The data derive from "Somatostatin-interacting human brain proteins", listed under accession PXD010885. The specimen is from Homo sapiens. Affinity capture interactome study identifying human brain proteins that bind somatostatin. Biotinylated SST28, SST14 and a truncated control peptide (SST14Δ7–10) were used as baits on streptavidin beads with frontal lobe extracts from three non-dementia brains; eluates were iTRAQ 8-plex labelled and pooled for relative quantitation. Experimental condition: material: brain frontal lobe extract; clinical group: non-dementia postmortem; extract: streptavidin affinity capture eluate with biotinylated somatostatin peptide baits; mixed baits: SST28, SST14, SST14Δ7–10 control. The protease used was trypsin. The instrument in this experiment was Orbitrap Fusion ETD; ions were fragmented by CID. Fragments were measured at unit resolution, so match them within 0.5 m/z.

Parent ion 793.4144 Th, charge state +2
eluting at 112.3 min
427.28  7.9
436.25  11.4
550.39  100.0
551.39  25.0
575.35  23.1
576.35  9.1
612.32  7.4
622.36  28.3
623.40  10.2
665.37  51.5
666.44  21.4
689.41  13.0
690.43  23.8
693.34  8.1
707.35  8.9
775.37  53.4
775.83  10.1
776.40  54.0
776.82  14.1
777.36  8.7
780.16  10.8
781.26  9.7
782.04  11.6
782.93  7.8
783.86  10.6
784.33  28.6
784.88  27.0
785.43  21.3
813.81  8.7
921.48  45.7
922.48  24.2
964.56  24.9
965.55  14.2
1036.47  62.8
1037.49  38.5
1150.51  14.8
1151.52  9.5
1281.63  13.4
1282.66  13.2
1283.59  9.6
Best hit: [+304.2054]-MADALDN[+0.9840]YVIR
Reliability: 99%
Calculated monoisotopic mass: 1584.8124 Da; Precursor mass error: +1.1 ppm; Explained intensity: 61%; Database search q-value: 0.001; Protein: Propionyl-CoA carboxylase alpha chain, mitochondrial (PCCA, P05165); Location: 466-476; Species: Homo sapiens; Precursor neutral mass: 1584.814 Da; Stretches of unproven order: A2-D3, L5-D6, Y8-R11
Peak assignments:
436.25,b1
550.39,y4
551.39,y4 13C
622.36,b3
623.40,b3 13C
665.37,y5
666.44,y5 13C
693.34,b4
784.33,precursor-H2O++
921.48,b6
922.48,b6 13C
964.56,y8
965.55,y8 13C
1036.47,b7
1037.49,b7 13C
1150.51,y10
1151.52,y10 13C
1281.63,b9-NH3
1282.66,b9-NH3 13C